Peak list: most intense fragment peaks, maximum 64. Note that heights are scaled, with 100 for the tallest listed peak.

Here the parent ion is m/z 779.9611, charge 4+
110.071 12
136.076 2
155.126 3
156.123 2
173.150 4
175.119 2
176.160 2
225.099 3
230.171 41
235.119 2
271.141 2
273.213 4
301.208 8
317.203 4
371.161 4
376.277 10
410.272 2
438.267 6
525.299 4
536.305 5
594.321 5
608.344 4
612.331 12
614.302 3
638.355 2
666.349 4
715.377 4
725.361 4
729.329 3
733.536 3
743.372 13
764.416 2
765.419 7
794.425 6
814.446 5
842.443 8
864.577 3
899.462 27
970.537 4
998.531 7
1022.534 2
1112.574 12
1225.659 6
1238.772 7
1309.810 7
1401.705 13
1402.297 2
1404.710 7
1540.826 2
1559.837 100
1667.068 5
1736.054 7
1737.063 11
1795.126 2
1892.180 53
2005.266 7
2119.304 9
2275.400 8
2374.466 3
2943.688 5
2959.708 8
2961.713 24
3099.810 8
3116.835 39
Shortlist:
- [TMT6plex]-AHSSMVGVNLPQK[TMT6plex]AGGFLMK[TMT6plex]K[TMT6plex], secure, 99%
Molecular formula: C129[13C]16H242N32[15N]4O34S2; Error: -0.7 ppm; Intensity explained: 58%; Backbone bonds with an ion: 17 of 20; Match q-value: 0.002; Protein match: Phosphoglycerate kinase 1 (PGK1, P00558); Species: Homo sapiens; Precursor neutral mass: 3115.815 Da; Order not shown by the fragments: G15-L18
Assigned peaks:
376.28  y1
733.54  y2
864.58  y3
1238.77  y7
1309.81  y8
1667.07  y9
1795.13  y10
1892.18  y11
2005.27  y12
2119.30  y13
2275.40  y15
2374.47  y16
301.21  b1
438.27  b2
525.30  b3
612.33  b4
743.37  b5
842.44  b6
899.46  b7
998.53  b8
1112.57  b9
1225.66  b10
594.32  b4-H2O
725.36  b5-H2O
273.21  a1
410.27  a2
715.38  a5
814.45  a6
970.54  a8
3116.84  parent
225.10  int. HS
271.14  int. GVN
110.07  Imm-H
230.17  whole tag

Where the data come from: The biological source of the sample is Homo sapiens. Sample details: strain: iPSC line with NKX2-1 GFP and SFTPC tdTomato reporters; material: iPSC-derived alveolar epithelial type 2 cells; genotype: doxycycline-inducible KRAS G12D in AAVS1; extract: whole proteome; tmt mix: doxycycline vs vehicle. Protease used: trypsin. The instrument used was Q Exactive HF-X. Charge deconvolution was applied to those fragments whose charge was readable.